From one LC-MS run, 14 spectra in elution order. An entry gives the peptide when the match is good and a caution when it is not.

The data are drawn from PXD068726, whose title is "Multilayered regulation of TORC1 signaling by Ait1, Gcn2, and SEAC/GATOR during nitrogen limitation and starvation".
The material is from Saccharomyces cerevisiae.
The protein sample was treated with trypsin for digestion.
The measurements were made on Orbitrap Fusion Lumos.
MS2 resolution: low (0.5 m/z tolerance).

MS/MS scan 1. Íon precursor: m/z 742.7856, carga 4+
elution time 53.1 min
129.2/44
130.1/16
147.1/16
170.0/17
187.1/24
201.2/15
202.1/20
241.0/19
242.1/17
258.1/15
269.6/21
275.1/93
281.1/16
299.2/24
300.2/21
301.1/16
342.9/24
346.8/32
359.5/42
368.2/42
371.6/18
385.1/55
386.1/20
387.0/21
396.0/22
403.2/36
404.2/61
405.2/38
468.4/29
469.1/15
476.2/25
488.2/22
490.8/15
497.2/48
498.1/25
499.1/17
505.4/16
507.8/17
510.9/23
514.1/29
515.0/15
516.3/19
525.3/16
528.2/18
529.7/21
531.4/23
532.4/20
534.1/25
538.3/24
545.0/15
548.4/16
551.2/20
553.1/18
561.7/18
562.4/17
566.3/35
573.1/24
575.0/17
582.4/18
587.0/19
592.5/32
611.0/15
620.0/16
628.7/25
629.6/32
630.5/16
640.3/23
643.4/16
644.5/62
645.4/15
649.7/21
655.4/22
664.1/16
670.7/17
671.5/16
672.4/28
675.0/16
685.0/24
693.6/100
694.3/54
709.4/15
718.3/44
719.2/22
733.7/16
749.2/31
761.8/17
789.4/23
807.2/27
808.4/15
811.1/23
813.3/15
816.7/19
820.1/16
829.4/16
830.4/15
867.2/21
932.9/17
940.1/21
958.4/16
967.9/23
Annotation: 147.1 -> y1 +K, 967.9 -> y17^2, 566.3 -> b4, 187.1 -> y2-NH3, 958.4 -> y9-NH3, 346.8 -> b6-H3PO4^2, 404.2 -> b7-H3PO4^2, 497.2 -> b9-H3PO4^2, 561.7 -> b10-H3PO4^2, 202.1 -> b3^2 or y4^2, 275.1 -> y3 or b2, 403.2 -> y4 or b3
Best match: HHQYGS[Phospho]DEGEQDYHDDEQGEEQAGK, 98%
Modified residues: phosphorylation on S6 | Taxon: Saccharomyces cerevisiae

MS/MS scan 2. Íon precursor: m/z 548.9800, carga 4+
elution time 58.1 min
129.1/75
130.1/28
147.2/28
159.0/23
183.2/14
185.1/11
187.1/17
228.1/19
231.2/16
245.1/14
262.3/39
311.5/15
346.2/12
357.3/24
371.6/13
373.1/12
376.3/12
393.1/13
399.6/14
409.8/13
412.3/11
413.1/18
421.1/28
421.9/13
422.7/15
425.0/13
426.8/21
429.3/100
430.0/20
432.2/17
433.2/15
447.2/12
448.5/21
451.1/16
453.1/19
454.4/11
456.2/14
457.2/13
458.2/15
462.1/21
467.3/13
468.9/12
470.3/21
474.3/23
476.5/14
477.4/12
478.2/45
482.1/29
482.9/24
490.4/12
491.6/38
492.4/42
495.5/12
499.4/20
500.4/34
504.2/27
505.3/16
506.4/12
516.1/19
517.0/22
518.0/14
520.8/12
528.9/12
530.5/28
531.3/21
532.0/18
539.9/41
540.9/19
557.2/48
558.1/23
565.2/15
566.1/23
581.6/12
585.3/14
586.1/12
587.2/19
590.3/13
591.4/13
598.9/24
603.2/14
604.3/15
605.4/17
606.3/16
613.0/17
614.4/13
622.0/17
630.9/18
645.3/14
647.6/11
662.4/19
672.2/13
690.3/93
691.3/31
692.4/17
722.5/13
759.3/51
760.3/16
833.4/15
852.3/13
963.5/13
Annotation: 147.2 -> y1 +K, 262.3 -> y2 +D, 478.2 -> y4 +SE, 760.3 -> y6 +S[Phospho]D, 429.3 -> y7^2 +P, 228.1 -> b2 +KV, 357.3 -> b3 +E, 605.4 -> b5 +FT, 963.5 -> b8 +KDD, 539.9 -> b9^2 +D, 604.3 -> b10^2 +E, 129.1 -> y1-H2O, 245.1 -> y2-NH3, 759.3 -> y7-H3PO4
Best match: KVEFTKDDDEEPS[Phospho]DSEDK, 90% / KVEFTKDDDEEPSDS[Phospho]EDK, 10%
Too few site-determining ions to place the modification firmly.
Modified residues: phosphorylation on S13 | Taxon: Saccharomyces cerevisiae

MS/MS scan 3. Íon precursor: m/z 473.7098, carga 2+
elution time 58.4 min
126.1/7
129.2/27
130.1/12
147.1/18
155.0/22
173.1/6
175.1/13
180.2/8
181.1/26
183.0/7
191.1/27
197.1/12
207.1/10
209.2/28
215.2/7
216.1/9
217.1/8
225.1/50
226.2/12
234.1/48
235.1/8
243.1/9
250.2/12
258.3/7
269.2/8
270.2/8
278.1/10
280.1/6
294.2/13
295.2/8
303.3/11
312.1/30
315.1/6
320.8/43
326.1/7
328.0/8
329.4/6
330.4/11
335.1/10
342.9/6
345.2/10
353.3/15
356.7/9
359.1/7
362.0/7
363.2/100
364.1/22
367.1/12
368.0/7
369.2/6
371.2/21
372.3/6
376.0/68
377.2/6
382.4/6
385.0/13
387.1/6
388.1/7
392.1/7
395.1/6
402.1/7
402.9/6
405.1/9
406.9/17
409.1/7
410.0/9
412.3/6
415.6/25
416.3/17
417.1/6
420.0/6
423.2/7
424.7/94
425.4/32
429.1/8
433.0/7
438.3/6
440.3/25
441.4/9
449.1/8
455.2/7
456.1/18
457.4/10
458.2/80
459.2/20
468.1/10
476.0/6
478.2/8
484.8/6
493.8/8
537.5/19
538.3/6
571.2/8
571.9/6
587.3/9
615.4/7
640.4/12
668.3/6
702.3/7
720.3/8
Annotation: 147.1 -> y1 +K, 234.1 -> y2 +S, 371.2 -> y3 +H, 458.2 -> y4 +S, 571.2 -> y5 +L, 209.2 -> b2 +[Gln->pyro-Glu]-QP, 376.0 -> b3 +S[Phospho], 216.1 -> y2-H2O, 640.4 -> y6-H3PO4, 720.3 -> y6-H2O, 320.8 -> y6-H3PO4^2, 191.1 -> b2-H2O, 278.1 -> b3-H3PO4, 359.1 -> b3-NH3, 478.2 -> b5-H3PO4, 615.4 -> b6-H3PO4, 702.3 -> b7-H3PO4, 181.1 -> a2, 424.7 -> parent-H3PO4^2, 372.3 -> y3 M+1, 377.2 -> b3 M+1, 459.2 -> y4 M+1
Best match: [Gln->pyro-Glu]-QPS[Phospho]LSHSK, 98%
Modified residues: cyclisation to pyroglutamate on the N-terminus and phosphorylation on S3 | Taxon: Saccharomyces cerevisiae

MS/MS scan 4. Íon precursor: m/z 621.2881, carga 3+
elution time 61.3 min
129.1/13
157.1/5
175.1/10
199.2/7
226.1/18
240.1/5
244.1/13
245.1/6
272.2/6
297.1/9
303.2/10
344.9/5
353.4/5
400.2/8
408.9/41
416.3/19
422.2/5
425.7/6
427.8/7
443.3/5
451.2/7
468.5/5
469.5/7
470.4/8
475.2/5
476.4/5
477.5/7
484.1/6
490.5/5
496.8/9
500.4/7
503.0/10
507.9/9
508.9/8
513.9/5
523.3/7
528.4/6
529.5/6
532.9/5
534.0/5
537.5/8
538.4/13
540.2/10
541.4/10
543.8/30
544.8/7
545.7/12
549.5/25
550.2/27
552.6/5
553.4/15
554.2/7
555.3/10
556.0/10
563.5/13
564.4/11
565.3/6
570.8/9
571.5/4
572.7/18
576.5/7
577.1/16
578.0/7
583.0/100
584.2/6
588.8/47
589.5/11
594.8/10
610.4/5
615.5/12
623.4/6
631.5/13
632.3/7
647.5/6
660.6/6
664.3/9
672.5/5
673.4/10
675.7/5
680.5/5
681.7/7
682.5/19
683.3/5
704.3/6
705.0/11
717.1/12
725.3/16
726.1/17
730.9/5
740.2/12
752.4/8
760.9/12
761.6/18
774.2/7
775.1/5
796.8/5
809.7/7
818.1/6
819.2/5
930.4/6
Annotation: 175.1 -> y1 +R, 272.2 -> y2 +P, 408.9 -> y7^2, 730.9 -> y12^2, 244.1 -> b2 +EN, 631.5 -> y11-H3PO4^2, 725.3 -> y13-H3PO4^2, 760.9 -> y14-H3PO4^2, 226.1 -> b2-H2O, 297.1 -> b3-H2O, 523.3 -> b10-H3PO4^2, 563.5 -> b15^3 or b10-H2O^2, 588.8 -> parent-H3PO4^3
Best match: ENASTYGRS[Phospho]PSGFRPR, 90% / ENASTYGRSPS[Phospho]GFRPR, 5%
Too few site-determining ions to place the modification firmly.
Modified residues: phosphorylation on S9 | Taxon: Saccharomyces cerevisiae

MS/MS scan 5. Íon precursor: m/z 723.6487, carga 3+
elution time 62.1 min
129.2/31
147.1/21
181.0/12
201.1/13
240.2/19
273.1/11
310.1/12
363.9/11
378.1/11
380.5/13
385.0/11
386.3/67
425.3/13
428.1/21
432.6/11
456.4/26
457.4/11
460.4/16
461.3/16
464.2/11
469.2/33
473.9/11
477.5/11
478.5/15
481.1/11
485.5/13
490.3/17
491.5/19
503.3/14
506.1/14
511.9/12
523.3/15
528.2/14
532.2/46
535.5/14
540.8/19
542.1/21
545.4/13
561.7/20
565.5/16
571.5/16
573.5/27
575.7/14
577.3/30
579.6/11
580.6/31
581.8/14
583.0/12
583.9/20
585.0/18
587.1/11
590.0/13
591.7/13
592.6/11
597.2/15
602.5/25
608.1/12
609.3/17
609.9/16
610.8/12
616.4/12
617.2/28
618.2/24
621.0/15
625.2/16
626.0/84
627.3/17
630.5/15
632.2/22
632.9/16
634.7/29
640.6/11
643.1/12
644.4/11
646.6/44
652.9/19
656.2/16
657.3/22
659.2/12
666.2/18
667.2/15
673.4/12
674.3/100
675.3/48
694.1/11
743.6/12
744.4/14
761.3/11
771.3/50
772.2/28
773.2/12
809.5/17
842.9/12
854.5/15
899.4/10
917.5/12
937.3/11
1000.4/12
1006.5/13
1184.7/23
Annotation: 147.1 -> y1 +K, 490.3 -> y4 +SQQ, 577.3 -> y5 +S, 674.3 -> y6 +P, 771.3 -> y7 +P, 386.3 -> y7^2, 609.3 -> b11^2, 129.2 -> y1-H2O, 854.5 -> y8-H3PO4, 310.1 -> a2, 675.3 -> y6 M+1, 772.2 -> y7 M+1
Best match: T[Phospho]RDSITSSSTTT[Phospho]PPSSQQK, 25% / TRDSITSS[Phospho]STTT[Phospho]PPSSQQK, 15% / TRDSITSSS[Phospho]TTT[Phospho]PPSSQQK, 10% / TRDSIT[Phospho]SSSTTT[Phospho]PPSSQQK, 5%
Too few site-determining ions to place the modification firmly.

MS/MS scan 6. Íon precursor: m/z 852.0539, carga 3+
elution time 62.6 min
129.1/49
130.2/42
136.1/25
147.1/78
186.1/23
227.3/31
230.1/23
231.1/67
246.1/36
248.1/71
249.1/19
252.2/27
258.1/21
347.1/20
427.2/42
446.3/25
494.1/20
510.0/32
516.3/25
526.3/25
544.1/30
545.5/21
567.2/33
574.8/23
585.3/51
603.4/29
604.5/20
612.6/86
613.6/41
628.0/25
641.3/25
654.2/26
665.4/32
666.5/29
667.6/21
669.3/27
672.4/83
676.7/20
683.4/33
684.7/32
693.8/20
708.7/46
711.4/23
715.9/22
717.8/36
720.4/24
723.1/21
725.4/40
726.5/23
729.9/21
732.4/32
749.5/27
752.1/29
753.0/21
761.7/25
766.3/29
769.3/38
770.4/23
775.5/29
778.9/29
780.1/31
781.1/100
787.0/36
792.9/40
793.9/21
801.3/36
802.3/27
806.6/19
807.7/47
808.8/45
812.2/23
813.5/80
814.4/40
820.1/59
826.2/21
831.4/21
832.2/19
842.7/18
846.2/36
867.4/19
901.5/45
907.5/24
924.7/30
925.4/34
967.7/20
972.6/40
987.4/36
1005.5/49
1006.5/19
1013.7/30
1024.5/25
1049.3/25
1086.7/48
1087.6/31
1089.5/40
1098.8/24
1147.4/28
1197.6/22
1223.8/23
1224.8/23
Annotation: 147.1 -> y1 +K, 246.1 -> y2 +V, 446.3 -> y4 +EA, 672.4 -> y6 +PE, 901.5 -> y8 +TK, 972.6 -> y9 +A, 1086.7 -> y10 +N, 612.6 -> y11^2 +H, 717.8 -> y13^2 +PI, 801.3 -> y14^2 +S[Phospho], 732.4 -> y19^3, 231.1 -> b2 +ET, 516.3 -> b4 +ER, 867.4 -> b7 +S[Phospho]PS, 129.1 -> y1-H2O, 752.1 -> y14-H3PO4^2, 585.3 -> b5-H3PO4, 846.2 -> parent-H2O^3, 1087.6 -> y10 M+1
Best match: ETERS[Phospho]PSSS[Phospho]PIHNATKPEEAVK, 70% / ETERSPSS[Phospho]S[Phospho]PIHNATKPEEAVK, 10% / ETERS[Phospho]PSS[Phospho]SPIHNATKPEEAVK, 10% / ETERSPS[Phospho]SS[Phospho]PIHNATKPEEAVK, 5%
Too few site-determining ions to place the modification firmly.
Taxon: Saccharomyces cerevisiae

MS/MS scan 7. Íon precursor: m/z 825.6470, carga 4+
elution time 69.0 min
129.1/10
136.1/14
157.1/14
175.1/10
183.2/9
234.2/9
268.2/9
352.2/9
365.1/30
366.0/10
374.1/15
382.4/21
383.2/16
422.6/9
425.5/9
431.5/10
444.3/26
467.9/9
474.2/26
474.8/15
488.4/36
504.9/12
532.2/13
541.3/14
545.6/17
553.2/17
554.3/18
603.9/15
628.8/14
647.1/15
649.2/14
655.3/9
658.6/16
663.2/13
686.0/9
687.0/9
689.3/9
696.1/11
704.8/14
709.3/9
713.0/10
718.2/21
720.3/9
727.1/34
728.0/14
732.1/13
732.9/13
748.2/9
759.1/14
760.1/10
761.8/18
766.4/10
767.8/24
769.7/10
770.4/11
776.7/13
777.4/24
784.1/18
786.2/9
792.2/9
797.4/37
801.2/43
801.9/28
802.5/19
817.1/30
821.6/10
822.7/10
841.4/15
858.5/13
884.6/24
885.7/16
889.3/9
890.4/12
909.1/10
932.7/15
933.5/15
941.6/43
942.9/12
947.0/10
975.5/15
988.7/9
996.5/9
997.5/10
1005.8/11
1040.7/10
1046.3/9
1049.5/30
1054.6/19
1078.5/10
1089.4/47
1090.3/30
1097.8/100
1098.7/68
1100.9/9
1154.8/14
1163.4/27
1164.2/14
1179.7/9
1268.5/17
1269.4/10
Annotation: 175.1 -> y1 +R, 663.2 -> y5, 727.1 -> y13^2, 784.1 -> y14^2 +N, 884.6 -> y16^2 +SN, 941.6 -> y17^2 +N, 1097.8 -> y20^2 +PSQ, 1163.4 -> y21^2 +M, 1268.5 -> y23^2 +PI, 975.5 -> b8, 488.4 -> b8^2, 504.9 -> b9-H3PO4^2, 129.1 -> a1, 157.1 -> y1-H2O or b2^2, 932.7 -> y7 or y17-H2O^2, 801.2 -> parent-H3PO4^4, 136.1 -> immonium Y
Best match: RRS[Phospho]PSTPIMPSQNSNNSSSTSAIRPNNYR, 70% / RRSPST[Phospho]PIMPSQNSNNSSSTSAIRPNNYR, 20% / RRSPS[Phospho]TPIMPSQNSNNSSSTSAIRPNNYR, 10%
Too few site-determining ions to place the modification firmly.
Taxon: Saccharomyces cerevisiae

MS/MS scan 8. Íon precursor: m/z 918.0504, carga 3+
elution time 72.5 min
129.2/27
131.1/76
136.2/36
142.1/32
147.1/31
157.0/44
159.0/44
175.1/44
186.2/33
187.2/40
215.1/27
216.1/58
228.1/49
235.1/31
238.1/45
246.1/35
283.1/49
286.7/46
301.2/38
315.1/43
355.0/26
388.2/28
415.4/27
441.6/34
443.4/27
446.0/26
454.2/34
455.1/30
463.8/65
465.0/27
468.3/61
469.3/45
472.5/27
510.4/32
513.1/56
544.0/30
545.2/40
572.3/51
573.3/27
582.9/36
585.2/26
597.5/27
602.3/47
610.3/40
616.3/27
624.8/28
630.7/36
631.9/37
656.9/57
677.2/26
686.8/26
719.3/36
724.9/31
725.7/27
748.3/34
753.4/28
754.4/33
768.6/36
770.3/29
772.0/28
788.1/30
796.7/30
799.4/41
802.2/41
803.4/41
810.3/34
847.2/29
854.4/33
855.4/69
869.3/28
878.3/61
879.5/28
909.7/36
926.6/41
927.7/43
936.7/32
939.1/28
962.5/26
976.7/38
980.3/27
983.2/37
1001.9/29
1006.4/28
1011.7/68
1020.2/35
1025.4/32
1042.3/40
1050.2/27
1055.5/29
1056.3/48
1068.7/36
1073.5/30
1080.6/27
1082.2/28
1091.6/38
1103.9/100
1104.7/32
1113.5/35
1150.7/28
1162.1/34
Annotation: 175.1 -> y1 +R, 388.2 -> y3 +GR, 572.3 -> y5 +PS, 847.2 -> y8 +STS, 936.7 -> y17^2, 624.8 -> y17^3, 686.8 -> y19^3 +AD, 724.9 -> y20^3 +N, 159.0 -> b2 +SA, 246.1 -> b3 +S, 854.4 -> b16^2, 980.3 -> y19-H3PO4^2, 315.1 -> b4-H3PO4, 677.2 -> b7-H2O, 131.1 -> a2
Best match: SASS[Phospho]PANADT[Phospho]DIQDSSTPSTSPSGRR, 35% / SASS[Phospho]PANADTDIQDSSTPSTS[Phospho]PSGRR, 15% / SASS[Phospho]PANADTDIQDSST[Phospho]PSTSPSGRR, 5% / SAS[Phospho]SPANADT[Phospho]DIQDSSTPSTSPSGRR, 5%
Too few site-determining ions to place the modification firmly.

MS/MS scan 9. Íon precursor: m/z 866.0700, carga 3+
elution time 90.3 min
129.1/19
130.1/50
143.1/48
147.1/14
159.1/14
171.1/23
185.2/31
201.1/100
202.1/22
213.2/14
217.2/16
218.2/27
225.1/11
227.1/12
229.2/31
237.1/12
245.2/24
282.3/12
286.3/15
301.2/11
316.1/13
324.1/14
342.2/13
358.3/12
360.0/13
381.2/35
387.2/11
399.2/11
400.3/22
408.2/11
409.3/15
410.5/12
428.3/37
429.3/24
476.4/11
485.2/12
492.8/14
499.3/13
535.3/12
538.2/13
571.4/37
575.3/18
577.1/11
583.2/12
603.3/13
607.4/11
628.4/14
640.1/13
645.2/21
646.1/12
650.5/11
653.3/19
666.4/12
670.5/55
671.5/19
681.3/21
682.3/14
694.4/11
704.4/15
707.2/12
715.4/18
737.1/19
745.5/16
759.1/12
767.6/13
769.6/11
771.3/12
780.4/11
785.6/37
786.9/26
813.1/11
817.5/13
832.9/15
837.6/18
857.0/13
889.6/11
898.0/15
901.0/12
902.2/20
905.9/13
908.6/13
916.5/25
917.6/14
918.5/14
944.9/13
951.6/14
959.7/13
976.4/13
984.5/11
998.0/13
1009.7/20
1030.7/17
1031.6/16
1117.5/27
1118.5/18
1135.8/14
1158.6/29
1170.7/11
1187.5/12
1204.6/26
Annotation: 147.1 -> y1 +K, 400.3 -> y3 +PR, 571.4 -> y5 +GN, 670.5 -> y6 +V, 785.6 -> y7 +D, 916.5 -> y8 +M, 1030.7 -> y9 +N, 1117.5 -> y10 +S, 1204.6 -> y11 +S, 745.5 -> y14^2 +PST, 984.5 -> y18^2, 229.2 -> b2 +DL, 316.1 -> b3 +S, 129.1 -> y1-H2O, 1135.8 -> y22-H3PO4^2, 399.2 -> b4-H2O, 201.1 -> a2, 286.3 -> y2-NH3 or y5^2, 671.5 -> y6 M+1, 917.6 -> y8 M+1, 1118.5 -> y10 M+1
Best match: DLSTLVHSSS[Phospho]PSTSSNMDVGNPRK, 50% / DLSTLVHS[Phospho]SSPSTSSNMDVGNPRK, 20% / DLSTLVHSS[Phospho]SPSTSSNMDVGNPRK, 10% / DLST[Phospho]LVHSSSPSTSSNMDVGNPRK, 10%
Too few site-determining ions to place the modification firmly.
Taxon: Saccharomyces cerevisiae

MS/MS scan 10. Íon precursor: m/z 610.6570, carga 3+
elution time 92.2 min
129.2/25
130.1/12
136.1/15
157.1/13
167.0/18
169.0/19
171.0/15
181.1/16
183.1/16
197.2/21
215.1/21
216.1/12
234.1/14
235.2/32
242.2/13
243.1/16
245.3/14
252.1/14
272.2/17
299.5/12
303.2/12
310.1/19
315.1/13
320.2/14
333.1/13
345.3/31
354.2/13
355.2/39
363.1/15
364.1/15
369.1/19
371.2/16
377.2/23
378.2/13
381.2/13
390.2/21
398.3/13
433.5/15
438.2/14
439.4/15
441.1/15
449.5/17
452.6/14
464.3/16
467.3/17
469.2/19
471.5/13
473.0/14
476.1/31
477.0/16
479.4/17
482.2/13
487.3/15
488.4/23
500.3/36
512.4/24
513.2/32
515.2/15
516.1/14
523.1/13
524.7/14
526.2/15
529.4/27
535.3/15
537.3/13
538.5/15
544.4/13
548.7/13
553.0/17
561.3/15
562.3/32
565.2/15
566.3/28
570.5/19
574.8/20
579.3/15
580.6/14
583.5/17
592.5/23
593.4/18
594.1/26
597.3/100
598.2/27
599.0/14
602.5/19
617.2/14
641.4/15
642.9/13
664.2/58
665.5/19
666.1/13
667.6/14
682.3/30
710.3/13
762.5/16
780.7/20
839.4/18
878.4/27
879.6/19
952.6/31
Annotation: 234.1 -> y2 +SK, 363.1 -> y3 +E, 500.3 -> y4 +H, 597.3 -> y5 +P, 710.3 -> y6 +I, 839.4 -> y7 +E, 952.6 -> y8 +L, 574.8 -> y10^2 +PV, 303.2 -> b3 +KSS, 515.2 -> b5 +LV, 682.3 -> b6 +S[Phospho], 878.4 -> b8 +PV, 666.1 -> b12^2, 562.3 -> b15^3 +HES, 398.3 -> b4-H2O, 664.2 -> b6-H2O, 598.2 -> y5 M+1, 879.6 -> b8 M+1
Best match: KSSLVS[Phospho]PVLEIPHESK, 85% / KS[Phospho]SLVSPVLEIPHESK, 5% / KSS[Phospho]LVSPVLEIPHESK, 5%
Too few site-determining ions to place the modification firmly.
Modified residues: phosphorylation on S6 | Taxon: Saccharomyces cerevisiae

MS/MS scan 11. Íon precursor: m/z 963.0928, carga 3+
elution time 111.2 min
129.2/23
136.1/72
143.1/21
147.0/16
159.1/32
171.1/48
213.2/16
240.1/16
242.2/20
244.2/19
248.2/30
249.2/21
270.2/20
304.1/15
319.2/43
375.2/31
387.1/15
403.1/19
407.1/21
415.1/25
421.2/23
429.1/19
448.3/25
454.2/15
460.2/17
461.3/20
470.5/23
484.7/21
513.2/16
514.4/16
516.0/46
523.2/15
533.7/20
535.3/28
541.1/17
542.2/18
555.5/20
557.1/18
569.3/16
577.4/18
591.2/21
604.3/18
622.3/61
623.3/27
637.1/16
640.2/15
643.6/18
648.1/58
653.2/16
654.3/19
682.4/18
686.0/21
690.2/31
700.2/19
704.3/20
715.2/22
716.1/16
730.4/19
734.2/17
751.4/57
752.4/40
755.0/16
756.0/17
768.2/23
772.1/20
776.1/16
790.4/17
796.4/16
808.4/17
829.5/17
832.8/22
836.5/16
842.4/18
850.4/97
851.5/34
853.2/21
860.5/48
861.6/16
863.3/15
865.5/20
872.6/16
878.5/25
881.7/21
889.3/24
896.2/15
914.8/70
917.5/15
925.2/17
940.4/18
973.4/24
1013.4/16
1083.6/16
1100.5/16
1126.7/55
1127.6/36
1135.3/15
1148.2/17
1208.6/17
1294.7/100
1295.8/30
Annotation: 147.0 -> y1 +K, 248.2 -> y2 +T, 319.2 -> y3 +A, 448.3 -> y4 +E, 535.3 -> y5 +S, 622.3 -> y6 +S, 751.4 -> y7 +E, 850.4 -> y8 +V, 1126.7 -> y10 +YI, 914.8 -> y16^2, 171.1 -> b2 +VA, 242.2 -> b3 +A, 604.3 -> y6-H2O, 940.4 -> b9-H2O, 704.3 -> b14-H3PO4^2, 143.1 -> a2, 136.1 -> immonium Y, 623.3 -> y6 M+1, 851.5 -> y8 M+1, 1127.6 -> y10 M+1
Best match: VAASETFT[Phospho]ATSEDDQQYIVESSEATK, 30% / VAASET[Phospho]FTATSEDDQQYIVESSEATK, 20% / VAAS[Phospho]ETFTATSEDDQQYIVESSEATK, 20% / VAASETFTATS[Phospho]EDDQQYIVESSEATK, 15%
Too few site-determining ions to place the modification firmly.
Taxon: Saccharomyces cerevisiae

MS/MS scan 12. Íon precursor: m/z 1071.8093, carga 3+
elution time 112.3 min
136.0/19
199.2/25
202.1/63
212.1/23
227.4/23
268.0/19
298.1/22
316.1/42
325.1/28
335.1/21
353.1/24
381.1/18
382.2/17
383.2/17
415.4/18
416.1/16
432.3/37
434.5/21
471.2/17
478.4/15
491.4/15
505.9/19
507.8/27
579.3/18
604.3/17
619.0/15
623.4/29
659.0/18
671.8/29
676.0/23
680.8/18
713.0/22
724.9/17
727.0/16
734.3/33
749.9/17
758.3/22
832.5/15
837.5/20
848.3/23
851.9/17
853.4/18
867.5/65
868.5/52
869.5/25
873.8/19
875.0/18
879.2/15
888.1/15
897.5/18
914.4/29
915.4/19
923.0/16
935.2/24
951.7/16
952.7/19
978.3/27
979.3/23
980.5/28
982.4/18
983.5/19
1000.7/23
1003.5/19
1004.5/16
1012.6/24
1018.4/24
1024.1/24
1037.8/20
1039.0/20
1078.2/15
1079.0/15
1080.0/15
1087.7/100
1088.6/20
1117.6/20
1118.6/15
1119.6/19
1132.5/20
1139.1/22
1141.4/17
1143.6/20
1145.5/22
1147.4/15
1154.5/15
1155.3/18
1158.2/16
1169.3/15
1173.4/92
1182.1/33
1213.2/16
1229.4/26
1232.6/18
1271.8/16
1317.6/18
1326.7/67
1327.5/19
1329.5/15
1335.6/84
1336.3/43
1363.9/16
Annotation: 491.4 -> y4, 983.5 -> y8, 619.0 -> y10^2 +RP, 1335.6 -> y24^2, 202.1 -> b2 +NS, 316.1 -> b3 +N, 1326.7 -> b13, 982.4 -> y9-H3PO4, 1173.4 -> y22-H3PO4^2, 298.1 -> b3-H2O, 1087.7 -> y20-H3PO4^2 or y19^2
Best match: NSNMPNIGNPSSINMSDFGRPPNNS[Phospho]SQTR, 55% / NSNMPNIGNPSSINMSDFGRPPNNSS[Phospho]QTR, 15% / NSNMPNIGNPSSINMSDFGRPPNNSSQT[Phospho]R, 10% / NSNMPNIGNPS[Phospho]SINMSDFGRPPNNSSQTR, 5%
Too few site-determining ions to place the modification firmly.
Taxon: Saccharomyces cerevisiae

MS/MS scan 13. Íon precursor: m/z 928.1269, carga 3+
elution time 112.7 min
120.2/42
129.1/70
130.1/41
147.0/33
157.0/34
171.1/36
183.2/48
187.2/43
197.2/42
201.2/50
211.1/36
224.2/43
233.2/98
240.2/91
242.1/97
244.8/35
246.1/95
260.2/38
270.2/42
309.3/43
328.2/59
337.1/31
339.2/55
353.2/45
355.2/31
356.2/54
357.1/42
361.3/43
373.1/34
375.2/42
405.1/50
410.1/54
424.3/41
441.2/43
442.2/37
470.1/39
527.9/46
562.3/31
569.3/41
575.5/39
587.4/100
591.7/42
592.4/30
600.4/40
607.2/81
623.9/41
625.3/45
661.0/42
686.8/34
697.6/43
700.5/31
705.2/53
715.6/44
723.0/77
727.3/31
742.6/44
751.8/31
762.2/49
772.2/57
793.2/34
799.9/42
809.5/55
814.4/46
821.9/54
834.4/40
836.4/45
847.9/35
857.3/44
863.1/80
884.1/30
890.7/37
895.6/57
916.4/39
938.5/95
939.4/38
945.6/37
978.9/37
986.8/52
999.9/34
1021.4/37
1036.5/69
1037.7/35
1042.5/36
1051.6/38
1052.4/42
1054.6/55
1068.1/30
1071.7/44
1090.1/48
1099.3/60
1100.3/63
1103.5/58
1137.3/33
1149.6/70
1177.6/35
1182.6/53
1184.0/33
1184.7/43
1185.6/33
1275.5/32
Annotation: 147.0 -> y1 +K, 246.1 -> y2 +V, 375.2 -> y3 +E, 587.4 -> y5 +PD, 715.6 -> y6 +K, 1071.7 -> y9 +QVE, 270.2 -> b2 +RI, 836.4 -> b7, 1036.5 -> b9 +AE, 1149.6 -> b10 +I, 242.1 -> a2, 129.1 -> a1 or y1-H2O, 938.5 -> y16^2 or b9-H3PO4, 895.6 -> parent-H3PO4^3, 1037.7 -> b9 M+1
Best match: RIS[Phospho]NATIAEIGS[Phospho]PLQQVEKPDEVK, 70% / RISNAT[Phospho]IAEIGS[Phospho]PLQQVEKPDEVK, 30%
Too few site-determining ions to place the modification firmly.
Taxon: Saccharomyces cerevisiae

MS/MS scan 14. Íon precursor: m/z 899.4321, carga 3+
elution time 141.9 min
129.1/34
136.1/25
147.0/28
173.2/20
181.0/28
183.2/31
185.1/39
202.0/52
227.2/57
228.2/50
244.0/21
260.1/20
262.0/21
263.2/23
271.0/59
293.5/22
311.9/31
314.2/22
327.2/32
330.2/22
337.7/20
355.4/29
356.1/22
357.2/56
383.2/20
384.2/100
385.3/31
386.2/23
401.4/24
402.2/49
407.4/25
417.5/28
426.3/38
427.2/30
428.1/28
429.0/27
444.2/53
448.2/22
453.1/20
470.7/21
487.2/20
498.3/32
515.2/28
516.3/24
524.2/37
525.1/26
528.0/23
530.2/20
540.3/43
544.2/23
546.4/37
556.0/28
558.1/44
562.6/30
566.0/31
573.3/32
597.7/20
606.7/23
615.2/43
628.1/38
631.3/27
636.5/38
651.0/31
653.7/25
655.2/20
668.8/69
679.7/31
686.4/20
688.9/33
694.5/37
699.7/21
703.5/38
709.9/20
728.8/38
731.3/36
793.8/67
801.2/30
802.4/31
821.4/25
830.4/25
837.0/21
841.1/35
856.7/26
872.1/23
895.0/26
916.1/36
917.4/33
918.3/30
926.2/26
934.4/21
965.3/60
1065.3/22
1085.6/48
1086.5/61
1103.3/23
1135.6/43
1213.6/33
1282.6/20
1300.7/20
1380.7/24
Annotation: 147.0 -> y1 +K, 260.1 -> y2 +L, 357.2 -> y3 +P, 444.2 -> y4 +S, 573.3 -> y5 +E, 686.4 -> y6 +I, 401.4 -> y7^2 +D, 1085.6 -> y10 +GIN, 1213.6 -> y12 +GA, 1300.7 -> y13 +S, 651.0 -> y13^2, 895.0 -> y17^2, 202.0 -> b2 +NS, 402.2 -> b4 +SI, 515.2 -> b5 +I, 129.1 -> y1-H2O, 384.2 -> b4-H2O, 1282.6 -> y13-H2O or y24-H2O^2, 385.3 -> b4-H2O M+1
Best match: NSSIIILS[Phospho]DEDESGAGINDIESPLK, 95% / NSSIIILSDEDES[Phospho]GAGINDIESPLK, 5%
Too few site-determining ions to place the modification firmly.
Modified residues: phosphorylation on S8 | Taxon: Saccharomyces cerevisiae